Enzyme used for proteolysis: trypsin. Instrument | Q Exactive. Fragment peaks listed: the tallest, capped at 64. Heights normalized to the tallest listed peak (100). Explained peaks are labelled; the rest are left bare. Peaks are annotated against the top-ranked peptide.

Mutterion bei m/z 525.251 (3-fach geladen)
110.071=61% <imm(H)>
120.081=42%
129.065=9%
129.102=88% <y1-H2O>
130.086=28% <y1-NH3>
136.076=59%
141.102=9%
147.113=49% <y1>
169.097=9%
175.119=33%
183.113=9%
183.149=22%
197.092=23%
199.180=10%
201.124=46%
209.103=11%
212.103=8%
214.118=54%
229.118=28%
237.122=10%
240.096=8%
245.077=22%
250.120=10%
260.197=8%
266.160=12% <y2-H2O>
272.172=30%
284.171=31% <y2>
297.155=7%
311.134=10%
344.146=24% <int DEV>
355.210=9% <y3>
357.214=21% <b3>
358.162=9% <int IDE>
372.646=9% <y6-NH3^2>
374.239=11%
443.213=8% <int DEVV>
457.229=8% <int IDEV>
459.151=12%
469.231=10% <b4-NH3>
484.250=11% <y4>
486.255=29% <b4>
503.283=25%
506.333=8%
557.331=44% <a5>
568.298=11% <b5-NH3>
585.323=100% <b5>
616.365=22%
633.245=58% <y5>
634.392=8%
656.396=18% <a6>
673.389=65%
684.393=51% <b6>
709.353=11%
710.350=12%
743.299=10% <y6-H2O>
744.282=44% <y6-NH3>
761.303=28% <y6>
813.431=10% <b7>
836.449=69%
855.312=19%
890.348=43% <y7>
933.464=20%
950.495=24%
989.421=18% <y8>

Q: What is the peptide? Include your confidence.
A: KIDEVVEQC(mmts)EAHK, almost certain, 99%

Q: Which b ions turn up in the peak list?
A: b3, b4, b5, b6 and b7.

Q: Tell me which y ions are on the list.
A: y1, y2, y3, y4, y5, y6, y7 and y8.

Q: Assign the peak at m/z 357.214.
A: m/z 357.214, ion b3, the first 3 residues (KID), charge 1+.

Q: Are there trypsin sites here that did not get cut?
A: 1 skipped, after K1.